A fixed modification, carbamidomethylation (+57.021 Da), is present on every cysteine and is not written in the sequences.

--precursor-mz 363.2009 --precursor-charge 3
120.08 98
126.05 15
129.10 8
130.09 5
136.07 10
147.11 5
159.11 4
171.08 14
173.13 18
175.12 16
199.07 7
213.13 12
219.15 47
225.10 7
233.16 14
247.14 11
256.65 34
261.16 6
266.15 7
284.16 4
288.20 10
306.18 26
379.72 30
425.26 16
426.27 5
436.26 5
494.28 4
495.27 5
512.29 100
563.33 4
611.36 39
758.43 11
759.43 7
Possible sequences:
  ESLFVSHIR, 99%
Modifications: none
Formula: C49H78N14O14
Theoretical neutral mass: 1086.5822 Da
Precursor mass error: -1.2 ppm
Intensity explained: 82%
Cleavages seen: 7 of 8
From protein: Ceramide transfer protein (cert-1, Q93569)
Species: Caenorhabditis elegans
Observed mass: 1086.581 Da
Residues the ladder does not order: E1-S2
Identified fragments: 175.12 = y(1), 288.20 = y(2), 425.26 = y(3), 213.13 = y(3) 2+, 512.29 = y(4), 256.65 = y(4) 2+, 611.36 = y(5), 306.18 = y(5) 2+, 758.43 = y(6), 379.72 = y(6) 2+, 436.26 = y(7) 2+, 494.28 = y(4)-H2O, 495.27 = y(4)-NH3, 199.07 = b(2)-H2O, 219.15 = int FV-CO, 225.10 = int SH, 233.16 = int LF-CO, 247.14 = int FV, 261.16 = int LF, 120.08 = imm. F

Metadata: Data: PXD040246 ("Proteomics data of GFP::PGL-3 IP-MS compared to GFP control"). Sample source (organism): Caenorhabditis elegans. Recorded for this sample: material: embryos; treatment: heat stress (26 °C); extract: GFP-Trap immunoprecipitation. The protease used was trypsin. Instrument: Orbitrap Exploris 480 (fragmentation by HCD).